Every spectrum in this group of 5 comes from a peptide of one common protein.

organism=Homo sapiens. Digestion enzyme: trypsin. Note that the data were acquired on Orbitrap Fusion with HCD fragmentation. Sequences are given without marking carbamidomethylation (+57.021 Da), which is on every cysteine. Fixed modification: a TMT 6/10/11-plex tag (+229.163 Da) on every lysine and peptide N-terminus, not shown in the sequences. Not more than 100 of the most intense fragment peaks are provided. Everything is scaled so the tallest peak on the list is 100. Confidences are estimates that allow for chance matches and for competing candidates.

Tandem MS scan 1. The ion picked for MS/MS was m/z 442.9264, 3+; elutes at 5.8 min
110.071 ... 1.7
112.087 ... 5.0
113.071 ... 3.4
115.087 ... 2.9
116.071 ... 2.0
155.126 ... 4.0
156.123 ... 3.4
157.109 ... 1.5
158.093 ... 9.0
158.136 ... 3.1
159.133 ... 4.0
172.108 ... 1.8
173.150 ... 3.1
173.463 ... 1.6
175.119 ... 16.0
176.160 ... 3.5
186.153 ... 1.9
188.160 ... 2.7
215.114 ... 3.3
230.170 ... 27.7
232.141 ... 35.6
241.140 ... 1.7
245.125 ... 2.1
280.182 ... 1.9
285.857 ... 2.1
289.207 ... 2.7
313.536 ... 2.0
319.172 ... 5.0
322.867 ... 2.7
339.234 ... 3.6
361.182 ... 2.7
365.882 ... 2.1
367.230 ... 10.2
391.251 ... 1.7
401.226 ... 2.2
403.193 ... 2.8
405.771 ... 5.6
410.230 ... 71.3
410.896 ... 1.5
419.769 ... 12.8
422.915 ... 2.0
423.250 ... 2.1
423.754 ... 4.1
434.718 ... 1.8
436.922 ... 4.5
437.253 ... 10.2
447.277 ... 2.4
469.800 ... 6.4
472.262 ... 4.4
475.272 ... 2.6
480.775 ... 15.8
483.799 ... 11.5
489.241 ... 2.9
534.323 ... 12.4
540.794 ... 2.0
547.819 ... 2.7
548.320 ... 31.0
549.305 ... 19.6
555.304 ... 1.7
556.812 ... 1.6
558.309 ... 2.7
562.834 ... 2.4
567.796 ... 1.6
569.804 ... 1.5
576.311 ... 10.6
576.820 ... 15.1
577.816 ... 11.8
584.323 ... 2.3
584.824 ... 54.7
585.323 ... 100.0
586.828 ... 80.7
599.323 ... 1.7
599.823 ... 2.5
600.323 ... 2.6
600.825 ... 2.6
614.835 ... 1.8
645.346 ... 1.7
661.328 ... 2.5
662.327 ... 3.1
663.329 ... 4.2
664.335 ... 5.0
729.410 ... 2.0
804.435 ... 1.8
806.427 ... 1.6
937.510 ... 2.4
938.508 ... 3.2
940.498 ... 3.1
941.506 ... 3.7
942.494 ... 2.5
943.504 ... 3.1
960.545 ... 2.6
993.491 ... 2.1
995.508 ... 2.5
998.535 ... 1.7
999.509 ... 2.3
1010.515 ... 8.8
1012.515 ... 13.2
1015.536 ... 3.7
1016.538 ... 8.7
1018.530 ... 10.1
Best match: HNKQEGR
ID confidence: 99%
Fragment ions: 110.071 is Imm-H, 112.087 is Imm-R-NH3, 157.109 is y1-H2O, 158.093 is y1-NH3, 175.119 is y1, 215.114 is y2-NH3, 230.170 is intact tag, 232.141 is y2, 241.140 is b2^2, 245.125 is y4^2, 339.234 is a1, 361.182 is y3, 367.230 is b1, 419.769 is b3^2, 423.754 is y5^2, 436.922 is precursor-H2O^3, 437.253 is precursor-NH3^3, 472.262 is y6-NH3^2, 480.775 is y6^2, 483.799 is b4^2, 489.241 is y4, 548.320 is b5^2, 729.410 is internal NKQE, 960.545 is y6

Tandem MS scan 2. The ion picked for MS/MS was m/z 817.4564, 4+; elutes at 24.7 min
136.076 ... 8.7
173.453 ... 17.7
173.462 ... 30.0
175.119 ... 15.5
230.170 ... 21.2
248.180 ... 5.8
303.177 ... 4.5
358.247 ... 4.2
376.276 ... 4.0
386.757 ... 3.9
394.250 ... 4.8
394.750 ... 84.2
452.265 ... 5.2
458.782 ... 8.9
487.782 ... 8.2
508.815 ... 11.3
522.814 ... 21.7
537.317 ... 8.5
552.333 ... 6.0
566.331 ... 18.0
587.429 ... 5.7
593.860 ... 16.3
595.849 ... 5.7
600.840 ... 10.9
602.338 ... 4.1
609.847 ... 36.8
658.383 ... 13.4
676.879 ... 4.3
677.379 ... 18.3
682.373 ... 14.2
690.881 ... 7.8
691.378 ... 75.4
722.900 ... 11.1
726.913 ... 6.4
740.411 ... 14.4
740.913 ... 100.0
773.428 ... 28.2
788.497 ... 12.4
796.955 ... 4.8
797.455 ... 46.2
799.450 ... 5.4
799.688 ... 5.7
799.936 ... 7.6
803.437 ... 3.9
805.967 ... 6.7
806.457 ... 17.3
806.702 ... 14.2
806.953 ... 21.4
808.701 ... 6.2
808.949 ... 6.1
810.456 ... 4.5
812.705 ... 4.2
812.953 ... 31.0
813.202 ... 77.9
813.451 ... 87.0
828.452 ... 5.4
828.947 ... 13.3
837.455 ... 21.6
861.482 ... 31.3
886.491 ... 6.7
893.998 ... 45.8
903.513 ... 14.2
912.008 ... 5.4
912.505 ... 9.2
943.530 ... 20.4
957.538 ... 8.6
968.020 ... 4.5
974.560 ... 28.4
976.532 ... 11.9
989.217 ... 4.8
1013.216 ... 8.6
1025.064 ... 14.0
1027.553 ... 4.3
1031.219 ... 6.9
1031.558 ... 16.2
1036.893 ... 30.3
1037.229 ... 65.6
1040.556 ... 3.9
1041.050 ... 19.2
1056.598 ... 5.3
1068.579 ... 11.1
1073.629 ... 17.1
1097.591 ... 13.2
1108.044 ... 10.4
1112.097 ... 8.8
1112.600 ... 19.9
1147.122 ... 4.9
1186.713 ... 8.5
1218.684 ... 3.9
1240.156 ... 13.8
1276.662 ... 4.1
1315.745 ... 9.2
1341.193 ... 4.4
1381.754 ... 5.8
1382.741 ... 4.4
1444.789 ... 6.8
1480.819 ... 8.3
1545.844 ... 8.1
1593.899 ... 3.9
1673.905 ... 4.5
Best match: KQGGSQSSYVLQTEELVAN(+0.98)KQQR
ID confidence: 99%
Fragment ions: 136.076 is Imm-Y, 175.119 is y1, 230.170 is intact tag, 303.177 is y2, 358.247 is b2^2, 386.757 is b3^2, 394.750 is y4^2, 452.265 is y5^2, 458.782 is b5^2, 487.782 is y6^2, 522.814 is b6^2, 537.317 is y7^2, 566.331 is b7^2, 587.429 is b1, 593.860 is y8^2, 600.840 is b8-H2O^2, 609.847 is b8^2, 658.383 is y9^2, 682.373 is b9-H2O^2, 691.378 is b9^2, 722.900 is y10^2, 740.913 is b10^2, 773.428 is y11^2, 788.497 is y4, 797.455 is b11^2, 812.953 is precursor-H2O^4, 813.202 is precursor-NH3^4, 813.451 is precursor-NH3^4 13C, 828.452 is y12-H2O^2, 828.947 is y12-NH3^2, 837.455 is y12^2, 861.482 is b12^2, 886.491 is y5-NH3, 893.998 is y13^2, 912.008 is b13^2, 912.505 is b13^2 13C, 943.530 is y14^2, 957.538 is y6-NH3, 968.020 is b14-NH3^2, 974.560 is y6, 976.532 is b14^2, 1025.064 is y15^2, 1031.558 is b22^3, 1041.050 is b15^2, 1056.598 is y7-NH3, 1068.579 is y16^2, 1073.629 is y7, 1097.591 is b16^2, 1112.097 is y17^2, 1112.600 is y17^2 13C, 1147.122 is b17^2, 1186.713 is y8, 1218.684 is b8, 1240.156 is b19^2, 1276.662 is y21^2, 1315.745 is y9, 1381.754 is b9, 1444.789 is y10, 1480.819 is b10, 1545.844 is y11, 1593.899 is b11, 1673.905 is y12

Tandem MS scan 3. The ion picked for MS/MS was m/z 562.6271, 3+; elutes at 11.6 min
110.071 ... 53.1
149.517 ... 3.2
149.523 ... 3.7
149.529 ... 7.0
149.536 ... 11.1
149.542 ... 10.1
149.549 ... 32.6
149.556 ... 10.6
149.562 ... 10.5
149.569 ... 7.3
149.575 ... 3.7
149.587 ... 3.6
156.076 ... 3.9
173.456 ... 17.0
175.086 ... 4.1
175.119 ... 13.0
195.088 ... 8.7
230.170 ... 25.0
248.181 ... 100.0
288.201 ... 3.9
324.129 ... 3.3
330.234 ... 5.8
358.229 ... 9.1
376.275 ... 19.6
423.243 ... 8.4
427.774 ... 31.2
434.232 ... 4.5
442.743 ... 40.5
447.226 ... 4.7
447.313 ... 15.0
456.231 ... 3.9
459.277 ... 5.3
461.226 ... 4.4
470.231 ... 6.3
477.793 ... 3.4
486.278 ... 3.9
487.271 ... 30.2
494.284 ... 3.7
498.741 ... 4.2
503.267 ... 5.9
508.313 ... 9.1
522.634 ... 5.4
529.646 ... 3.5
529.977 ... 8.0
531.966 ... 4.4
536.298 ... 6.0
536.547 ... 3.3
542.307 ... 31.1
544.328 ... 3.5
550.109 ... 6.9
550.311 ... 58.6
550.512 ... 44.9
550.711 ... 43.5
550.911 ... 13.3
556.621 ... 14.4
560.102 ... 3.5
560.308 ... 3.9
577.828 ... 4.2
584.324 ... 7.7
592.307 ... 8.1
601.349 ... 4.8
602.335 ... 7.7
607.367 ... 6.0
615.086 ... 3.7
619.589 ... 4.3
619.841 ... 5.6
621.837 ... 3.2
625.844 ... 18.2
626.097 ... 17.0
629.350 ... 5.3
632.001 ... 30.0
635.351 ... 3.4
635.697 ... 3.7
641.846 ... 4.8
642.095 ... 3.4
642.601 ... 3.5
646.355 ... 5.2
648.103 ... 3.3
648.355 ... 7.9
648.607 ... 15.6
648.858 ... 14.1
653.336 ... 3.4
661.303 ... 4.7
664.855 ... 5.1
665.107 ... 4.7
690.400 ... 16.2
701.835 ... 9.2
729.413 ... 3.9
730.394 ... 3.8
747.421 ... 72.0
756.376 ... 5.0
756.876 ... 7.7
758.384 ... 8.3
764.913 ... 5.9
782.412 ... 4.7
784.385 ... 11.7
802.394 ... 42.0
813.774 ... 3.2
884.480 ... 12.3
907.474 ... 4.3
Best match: QEPW(+31.99)HGENAK
ID confidence: 90%
Fragment ions: 110.071 is Imm-H, 230.170 is intact tag, 324.129 is internal HGE, 330.234 is a1, 358.229 is b1, 376.275 is y1, 434.232 is y6-NH3^2, 442.743 is y6^2, 447.313 is y2, 459.277 is a2, 461.226 is b5-H2O^2, 470.231 is b5^2, 487.271 is b2, 498.741 is b6^2, 544.328 is y3-NH3, 556.621 is precursor-H2O^3, 584.324 is b3, 690.400 is y4, 729.413 is y5-H2O, 730.394 is y5-NH3, 747.421 is y5, 784.385 is b4-H2O, 802.394 is b4, 884.480 is y6

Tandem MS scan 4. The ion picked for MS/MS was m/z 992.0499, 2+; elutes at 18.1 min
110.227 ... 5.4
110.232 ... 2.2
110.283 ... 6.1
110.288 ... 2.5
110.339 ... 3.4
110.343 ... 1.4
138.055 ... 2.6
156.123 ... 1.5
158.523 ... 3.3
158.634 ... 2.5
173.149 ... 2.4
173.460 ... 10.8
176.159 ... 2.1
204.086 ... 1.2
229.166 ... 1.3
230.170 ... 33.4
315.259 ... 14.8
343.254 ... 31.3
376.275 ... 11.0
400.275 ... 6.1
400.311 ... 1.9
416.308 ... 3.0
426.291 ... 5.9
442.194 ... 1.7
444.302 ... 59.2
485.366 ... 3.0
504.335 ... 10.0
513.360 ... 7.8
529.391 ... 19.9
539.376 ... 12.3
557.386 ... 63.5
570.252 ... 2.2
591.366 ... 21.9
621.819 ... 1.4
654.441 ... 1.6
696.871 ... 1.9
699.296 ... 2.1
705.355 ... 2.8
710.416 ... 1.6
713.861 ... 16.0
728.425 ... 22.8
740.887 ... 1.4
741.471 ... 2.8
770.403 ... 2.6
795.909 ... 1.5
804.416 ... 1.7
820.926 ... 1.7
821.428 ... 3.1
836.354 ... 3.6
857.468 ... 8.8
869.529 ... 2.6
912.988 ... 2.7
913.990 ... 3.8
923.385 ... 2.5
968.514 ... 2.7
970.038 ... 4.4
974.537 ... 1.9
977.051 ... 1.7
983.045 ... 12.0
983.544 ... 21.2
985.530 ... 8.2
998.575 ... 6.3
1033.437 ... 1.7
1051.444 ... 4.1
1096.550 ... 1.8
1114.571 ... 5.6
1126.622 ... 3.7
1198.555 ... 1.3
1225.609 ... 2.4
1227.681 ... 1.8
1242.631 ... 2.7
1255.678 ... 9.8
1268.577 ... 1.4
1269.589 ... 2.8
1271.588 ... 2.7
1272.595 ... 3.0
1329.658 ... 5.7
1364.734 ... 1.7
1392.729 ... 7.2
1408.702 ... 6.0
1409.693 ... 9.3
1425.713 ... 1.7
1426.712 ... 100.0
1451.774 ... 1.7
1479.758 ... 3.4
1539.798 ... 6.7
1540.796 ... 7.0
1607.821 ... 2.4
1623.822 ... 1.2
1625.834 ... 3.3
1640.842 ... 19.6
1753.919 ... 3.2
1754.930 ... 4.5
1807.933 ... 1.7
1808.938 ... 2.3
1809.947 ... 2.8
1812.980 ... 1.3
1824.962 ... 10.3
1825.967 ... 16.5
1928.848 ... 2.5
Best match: ITIPSQEQEHSQK
ID confidence: 99%
Fragment ions: 230.170 is intact tag, 315.259 is a1, 343.254 is b1, 376.275 is y1, 416.308 is a2, 426.291 is b2-H2O, 442.194 is internal PSQE, 444.302 is b2, 504.335 is y2, 529.391 is a3, 539.376 is b3-H2O, 557.386 is b3, 570.252 is internal PSQEQ, 591.366 is y3, 621.819 is y8^2, 654.441 is b4, 696.871 is b10^2, 699.296 is internal PSQEQE, 710.416 is y4-H2O, 713.861 is y10^2, 728.425 is y4, 741.471 is b5, 770.403 is y11^2, 795.909 is b12-NH3^2, 804.416 is b12^2, 820.926 is y12^2, 821.428 is y12^2 13C, 857.468 is y5, 869.529 is b6, 983.045 is precursor-H2O^2, 983.544 is precursor-NH3^2, 985.530 is y6, 998.575 is b7, 1096.550 is y7-H2O, 1114.571 is y7, 1126.622 is b8, 1225.609 is y8-NH3, 1227.681 is a9, 1242.631 is y8, 1255.678 is b9, 1329.658 is y9, 1364.734 is a10, 1392.729 is b10, 1408.702 is y10-H2O, 1409.693 is y10-NH3, 1426.712 is y10, 1451.774 is a11, 1479.758 is b11, 1539.798 is y11, 1540.796 is y11 13C, 1607.821 is b12, 1623.822 is y12-NH3, 1640.842 is y12

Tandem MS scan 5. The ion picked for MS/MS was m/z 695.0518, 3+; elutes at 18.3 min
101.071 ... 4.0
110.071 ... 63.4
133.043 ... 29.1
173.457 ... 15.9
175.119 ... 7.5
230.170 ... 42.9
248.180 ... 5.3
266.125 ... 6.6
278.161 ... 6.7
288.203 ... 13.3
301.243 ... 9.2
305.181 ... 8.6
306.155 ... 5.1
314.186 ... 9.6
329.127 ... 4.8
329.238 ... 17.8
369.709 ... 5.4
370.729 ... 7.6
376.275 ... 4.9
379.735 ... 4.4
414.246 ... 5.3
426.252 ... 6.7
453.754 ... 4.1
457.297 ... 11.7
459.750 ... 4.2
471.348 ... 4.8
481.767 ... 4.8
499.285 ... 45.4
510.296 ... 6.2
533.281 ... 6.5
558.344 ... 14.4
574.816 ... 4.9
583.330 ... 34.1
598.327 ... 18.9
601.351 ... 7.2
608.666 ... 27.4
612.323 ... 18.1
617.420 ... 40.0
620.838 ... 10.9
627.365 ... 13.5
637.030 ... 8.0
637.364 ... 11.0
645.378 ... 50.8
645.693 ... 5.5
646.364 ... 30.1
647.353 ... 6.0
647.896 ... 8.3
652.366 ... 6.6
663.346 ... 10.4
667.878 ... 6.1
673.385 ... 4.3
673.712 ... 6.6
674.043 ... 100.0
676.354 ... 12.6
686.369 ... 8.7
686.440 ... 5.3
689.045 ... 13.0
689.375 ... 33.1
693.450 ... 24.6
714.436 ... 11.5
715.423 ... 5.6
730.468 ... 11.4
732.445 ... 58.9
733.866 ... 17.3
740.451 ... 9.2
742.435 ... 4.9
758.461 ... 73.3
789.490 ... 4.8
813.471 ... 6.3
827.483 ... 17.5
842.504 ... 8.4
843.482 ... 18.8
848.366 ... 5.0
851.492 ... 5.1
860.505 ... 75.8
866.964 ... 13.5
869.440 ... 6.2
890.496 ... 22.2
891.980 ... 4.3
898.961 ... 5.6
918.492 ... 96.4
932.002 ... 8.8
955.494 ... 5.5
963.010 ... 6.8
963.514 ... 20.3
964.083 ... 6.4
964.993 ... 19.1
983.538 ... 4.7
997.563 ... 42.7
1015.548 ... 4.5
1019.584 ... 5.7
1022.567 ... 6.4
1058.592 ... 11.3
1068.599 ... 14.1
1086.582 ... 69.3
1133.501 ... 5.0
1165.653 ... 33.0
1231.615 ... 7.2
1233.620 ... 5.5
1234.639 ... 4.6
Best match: VQTSLCPAHQDKLQ
ID confidence: 99%
Fragment ions: 101.071 is Imm-Q, 110.071 is Imm-H, 133.043 is Imm-C(cam), 230.170 is intact tag, 266.125 is internal HQ, 301.243 is a1, 306.155 is internal PAH, 329.127 is internal CPA, 329.238 is b1, 457.297 is b2, 471.348 is internal KL, 499.285 is y6^2, 558.344 is b3, 574.816 is y8-NH3^2, 583.330 is y8^2, 601.351 is internal QDK, 612.323 is b9^2, 617.420 is y3, 627.365 is b4-H2O, 645.378 is b4, 663.346 is y9^2, 676.354 is b10^2, 689.045 is precursor-H2O^3, 689.375 is precursor-NH3^3, 714.436 is y4-H2O, 715.423 is y4-NH3, 730.468 is a5, 732.445 is y4, 733.866 is b11^2, 740.451 is b5-H2O, 758.461 is b5, 843.482 is y5-NH3, 860.505 is y5, 869.440 is y13-NH3^2, 890.496 is a6, 918.492 is b6, 997.563 is y6, 1015.548 is b7, 1058.592 is a8, 1068.599 is y7, 1086.582 is b8, 1165.653 is y8

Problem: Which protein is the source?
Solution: Semenogelin-1 (SEMG1, P04279).

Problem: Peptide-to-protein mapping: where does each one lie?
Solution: HNKQEGR (108-114), KQGGSQSSYVLQTEELVANKQQR (186-208), VQTSLCPAHQDKLQ (234-247), ITIPSQEQEHSQK (330-342), QEPWHGENAK (395-404).

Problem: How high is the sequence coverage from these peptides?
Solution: Sequence coverage: 67/462 residues, 15%.